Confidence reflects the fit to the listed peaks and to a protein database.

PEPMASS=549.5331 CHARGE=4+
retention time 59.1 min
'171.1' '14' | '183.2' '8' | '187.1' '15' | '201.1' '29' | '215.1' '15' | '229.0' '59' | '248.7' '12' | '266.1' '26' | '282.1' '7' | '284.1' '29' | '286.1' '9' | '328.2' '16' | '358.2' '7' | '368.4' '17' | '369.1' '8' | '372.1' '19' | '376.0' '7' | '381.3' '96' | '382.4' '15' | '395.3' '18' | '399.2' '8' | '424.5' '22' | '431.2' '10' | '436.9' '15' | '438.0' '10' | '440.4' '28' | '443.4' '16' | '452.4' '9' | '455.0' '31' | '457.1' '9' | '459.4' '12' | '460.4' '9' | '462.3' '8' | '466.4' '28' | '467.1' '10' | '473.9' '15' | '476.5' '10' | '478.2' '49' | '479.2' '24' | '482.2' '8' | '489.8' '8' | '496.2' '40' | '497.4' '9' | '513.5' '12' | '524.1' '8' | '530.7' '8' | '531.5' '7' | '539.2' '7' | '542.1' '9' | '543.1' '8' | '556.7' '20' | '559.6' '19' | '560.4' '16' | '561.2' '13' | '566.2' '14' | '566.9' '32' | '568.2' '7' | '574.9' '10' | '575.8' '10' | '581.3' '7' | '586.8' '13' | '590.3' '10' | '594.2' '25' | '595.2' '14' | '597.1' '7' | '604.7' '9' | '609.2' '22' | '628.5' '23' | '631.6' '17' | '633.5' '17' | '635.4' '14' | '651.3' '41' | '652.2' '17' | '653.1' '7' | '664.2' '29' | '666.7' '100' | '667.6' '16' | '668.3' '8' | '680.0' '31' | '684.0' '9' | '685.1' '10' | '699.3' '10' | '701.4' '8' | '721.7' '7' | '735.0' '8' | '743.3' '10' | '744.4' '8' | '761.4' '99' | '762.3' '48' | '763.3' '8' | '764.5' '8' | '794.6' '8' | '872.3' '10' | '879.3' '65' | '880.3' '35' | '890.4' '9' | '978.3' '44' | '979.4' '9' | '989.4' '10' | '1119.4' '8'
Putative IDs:
  SGHLAGAGLDVVEVEPPAPDHK 0.99
Mods: none
Error: +0.7 ppm
Intensity explained: 44%
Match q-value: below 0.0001
Source protein: 2-oxoglutarate reductase (pdxB, D6GSV7)
Protein positions: 244-265
Measured neutral mass: 2194.103 Da
Assignments:
y(7): 761.4
y(7)^2+: 381.3
b(10): 879.3
y(13)^3+ or y(4)-H2O: 478.2
y(7) M+1: 762.3
b(11): 978.3
b(8): 651.3
y(4): 496.2
b(10) M+1: 880.3
y(2): 284.1
y(6): 664.2
b(5): 466.4
b(10)^2+: 440.4
y(2)-H2O: 266.1
b(7): 594.2
y(11)^2+: 609.2
b(4): 395.3
b(8) M+1: 652.2
y(9): 989.4
y(7)-H2O: 743.3
y(8): 890.4
y(4) M+1: 497.4
b(11) M+1: 979.4
b(11)^2+: 489.8
y(3): 399.2
b(12)^2+: 539.2
b(3): 282.1

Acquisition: Organism: Filifactor alocis. Sample details: material: cells; medium: fastidious anaerobe agar; time: 3 days; extract: tryptic digest (PreOmics iST). Peptides were generated by digestion with trypsin. The instrument was Orbitrap Fusion, and the fragmentation method was HCD. The fragment scans are low resolution (about ±0.5 m/z).